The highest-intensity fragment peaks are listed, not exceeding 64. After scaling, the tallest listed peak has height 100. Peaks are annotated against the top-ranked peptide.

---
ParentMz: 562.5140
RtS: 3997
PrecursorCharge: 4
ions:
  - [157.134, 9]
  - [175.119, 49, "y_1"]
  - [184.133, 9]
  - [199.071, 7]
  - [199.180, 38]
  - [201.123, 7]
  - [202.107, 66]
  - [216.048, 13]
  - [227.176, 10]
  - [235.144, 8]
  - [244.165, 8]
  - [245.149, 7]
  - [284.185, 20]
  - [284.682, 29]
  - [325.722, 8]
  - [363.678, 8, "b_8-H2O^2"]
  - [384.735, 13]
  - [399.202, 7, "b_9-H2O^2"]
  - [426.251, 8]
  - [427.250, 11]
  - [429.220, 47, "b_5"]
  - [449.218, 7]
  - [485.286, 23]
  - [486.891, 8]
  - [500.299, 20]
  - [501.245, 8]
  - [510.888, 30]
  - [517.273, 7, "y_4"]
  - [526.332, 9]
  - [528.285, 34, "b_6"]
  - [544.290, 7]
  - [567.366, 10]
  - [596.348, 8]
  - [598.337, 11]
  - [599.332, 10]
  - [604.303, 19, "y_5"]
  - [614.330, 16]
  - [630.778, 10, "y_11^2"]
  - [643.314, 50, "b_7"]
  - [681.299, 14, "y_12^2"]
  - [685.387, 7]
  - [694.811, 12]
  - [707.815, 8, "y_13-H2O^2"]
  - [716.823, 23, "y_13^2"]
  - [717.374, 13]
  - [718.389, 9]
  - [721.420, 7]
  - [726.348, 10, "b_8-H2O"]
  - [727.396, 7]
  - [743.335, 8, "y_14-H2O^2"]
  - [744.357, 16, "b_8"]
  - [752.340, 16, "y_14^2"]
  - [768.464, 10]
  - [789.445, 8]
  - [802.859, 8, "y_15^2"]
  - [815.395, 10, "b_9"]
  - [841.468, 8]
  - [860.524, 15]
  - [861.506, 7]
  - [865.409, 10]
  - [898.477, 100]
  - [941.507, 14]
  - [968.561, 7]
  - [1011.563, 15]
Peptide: RGTGGVDTAATGSVFDISNLDR plus a calcium ion in place of two protons (+37.947 Da), site not determined 40%

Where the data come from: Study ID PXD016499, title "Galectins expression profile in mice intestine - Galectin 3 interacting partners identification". Material from Mus musculus was analysed. Jejunum enterocyte lysates (Triton X-100/NP40); lactose-agarose pull-down with on-bead trypsin/LysC digestion, or Gal3-His Ni-NTA pull-down, SDS-PAGE band, in-gel digestion, StageTip desalting; nanoLC-MS/MS on Q Exactive HF-X or Orbitrap Fusion. Experimental condition: strain: C57BL/6; material: jejunum enterocytes. Protease for the digest: trypsin. Peptide fragmentation: HCD.